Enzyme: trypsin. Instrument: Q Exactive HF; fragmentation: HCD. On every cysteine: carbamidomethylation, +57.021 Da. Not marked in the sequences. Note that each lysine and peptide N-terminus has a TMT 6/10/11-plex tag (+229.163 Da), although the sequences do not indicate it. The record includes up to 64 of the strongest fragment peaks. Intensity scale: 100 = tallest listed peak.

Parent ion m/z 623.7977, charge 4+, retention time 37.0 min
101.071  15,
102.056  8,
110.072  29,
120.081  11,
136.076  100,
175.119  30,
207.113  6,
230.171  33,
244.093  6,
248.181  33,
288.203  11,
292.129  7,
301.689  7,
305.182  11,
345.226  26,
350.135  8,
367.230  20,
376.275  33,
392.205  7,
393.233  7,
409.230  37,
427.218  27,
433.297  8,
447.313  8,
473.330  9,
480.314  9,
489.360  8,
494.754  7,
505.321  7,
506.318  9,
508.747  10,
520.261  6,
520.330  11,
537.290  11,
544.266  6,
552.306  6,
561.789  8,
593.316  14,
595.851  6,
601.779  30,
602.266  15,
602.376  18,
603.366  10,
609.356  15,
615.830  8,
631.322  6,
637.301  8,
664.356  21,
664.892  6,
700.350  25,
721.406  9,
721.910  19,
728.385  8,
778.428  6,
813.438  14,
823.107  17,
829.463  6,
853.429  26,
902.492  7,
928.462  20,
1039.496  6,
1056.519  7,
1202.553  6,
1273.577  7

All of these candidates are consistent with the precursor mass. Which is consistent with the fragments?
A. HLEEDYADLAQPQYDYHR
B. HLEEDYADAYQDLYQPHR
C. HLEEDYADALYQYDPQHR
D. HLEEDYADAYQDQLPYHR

Candidate B.

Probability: 0.99
Fragment assignments:
Imm-Y	136.076
y3	409.230
cleaved tag	230.171
y1	175.119
b8++	601.779
Imm-H	110.072
b5++	427.218
b5	853.429
y5	700.350
y7	928.462
b1	367.230
b3	609.356
Imm-Q	101.071
y6	813.438
y4	537.290
b3++	305.182
b6++	508.747
b2	480.314
internal DYA	350.135
b9++	637.301
Imm-E	102.056
internal YQ	292.129
b9	1273.577
y3-NH3	392.205
y8	1056.519
b7++	544.266
y8-NH3	1039.496
b8	1202.553
y4-NH3	520.261
internal QD	244.093